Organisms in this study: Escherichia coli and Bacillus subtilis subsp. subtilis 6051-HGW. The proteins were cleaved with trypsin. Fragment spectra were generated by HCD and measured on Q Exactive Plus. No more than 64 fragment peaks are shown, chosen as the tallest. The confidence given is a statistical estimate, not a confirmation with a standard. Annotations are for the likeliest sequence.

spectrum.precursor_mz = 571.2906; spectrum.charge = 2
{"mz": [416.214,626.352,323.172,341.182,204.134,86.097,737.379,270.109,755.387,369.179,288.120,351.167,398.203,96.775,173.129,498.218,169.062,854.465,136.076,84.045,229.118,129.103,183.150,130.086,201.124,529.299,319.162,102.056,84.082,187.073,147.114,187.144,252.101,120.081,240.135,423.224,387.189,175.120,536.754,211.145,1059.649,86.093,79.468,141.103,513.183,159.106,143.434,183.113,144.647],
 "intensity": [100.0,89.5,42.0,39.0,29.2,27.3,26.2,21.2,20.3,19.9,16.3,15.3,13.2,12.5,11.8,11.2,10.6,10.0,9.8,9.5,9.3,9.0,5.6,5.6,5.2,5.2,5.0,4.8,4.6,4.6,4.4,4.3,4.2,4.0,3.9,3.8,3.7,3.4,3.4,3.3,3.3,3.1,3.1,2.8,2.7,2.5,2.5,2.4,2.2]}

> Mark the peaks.
84.05: Imm-E-H2O
84.08: Imm-K-NH3
86.10: Imm-L/I
102.06: a1
129.10: y1-H2O
130.09: y1-NH3
147.11: y1
169.06: b2-H2O
173.13: int TV-CO
183.11: int TV-H2O
183.15: int PL-CO
187.07: b2
201.12: int TV
204.13: y2
211.15: int PL
229.12: int VE
270.11: b3-H2O
288.12: b3
319.16: y3
369.18: b4-H2O
387.19: b4
398.20: y4-H2O
416.21: y4
423.22: int PLPN[+0.9840]
498.22: b5-H2O
529.30: y5
626.35: y6
737.38: y7-H2O
755.39: y7
854.47: y8

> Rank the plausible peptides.
* EGTVEPLPN[+0.9840]GK: secure